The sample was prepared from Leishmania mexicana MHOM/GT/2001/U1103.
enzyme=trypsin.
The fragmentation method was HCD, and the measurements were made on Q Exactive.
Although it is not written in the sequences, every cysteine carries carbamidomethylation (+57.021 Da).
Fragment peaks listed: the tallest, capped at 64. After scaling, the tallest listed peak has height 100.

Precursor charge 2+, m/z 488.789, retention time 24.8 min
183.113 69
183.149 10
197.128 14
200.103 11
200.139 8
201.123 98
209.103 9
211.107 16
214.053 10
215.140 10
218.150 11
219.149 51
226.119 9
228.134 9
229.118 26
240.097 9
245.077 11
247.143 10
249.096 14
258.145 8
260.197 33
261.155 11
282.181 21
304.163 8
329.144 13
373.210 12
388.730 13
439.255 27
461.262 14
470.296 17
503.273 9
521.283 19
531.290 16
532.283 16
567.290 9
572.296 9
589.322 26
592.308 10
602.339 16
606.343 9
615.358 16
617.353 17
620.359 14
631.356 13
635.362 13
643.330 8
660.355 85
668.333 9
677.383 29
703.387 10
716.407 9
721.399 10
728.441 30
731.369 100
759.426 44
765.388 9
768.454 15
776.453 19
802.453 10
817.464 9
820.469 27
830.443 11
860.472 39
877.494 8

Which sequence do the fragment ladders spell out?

The precursor has m/z 488.789 and charge 2+, which gives a neutral mass of 975.563 Da.

Start at 19.018 (water plus a proton) and follow the y series from the C-terminus:
y ion 606.343: +587.325 = a stretch that the mass alone does not identify
y ion 677.383: +71.040 = A
y ion 776.453: +99.070 = V
y ion 877.494: +101.041 = T
Last y -> MH+ (whole peptide): 99.08 = V

Beginning at a proton (1.007), read the b ions from the N-terminus:
b2 201.123: +200.116 = a mass that would fit L/I + S, or T + V
b ion 802.453: +601.330 = a stretch that the mass alone does not identify
The gap from the last b ion to the whole peptide (MH+, less water) is 156.11, which corresponds to R

Joining the ladders at b 802.453 and y 606.343: 431.22 = a stretch that the mass alone does not identify

These singly charged ions give only part of the sequence: VTVA[431.22 Da]R.

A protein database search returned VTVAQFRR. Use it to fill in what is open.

431.22: QFR, 431.228 by calculation
Calculated mass 975.561 Da; observed 975.563 Da.

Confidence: firm, 99%
Peak assignments: b2-H2O 183.113, AQ internal 200.103, b2 201.123, b3-H2O 282.181, y6++ 388.730, y7++ 439.255, y3-NH3 461.262, AQFR internal 503.273, y4-NH3 589.322, y4 606.343, y5-NH3 660.355, y5 677.383, y6-NH3 759.426, y6 776.453, b7 802.453, y7-NH3 860.472, y7 877.494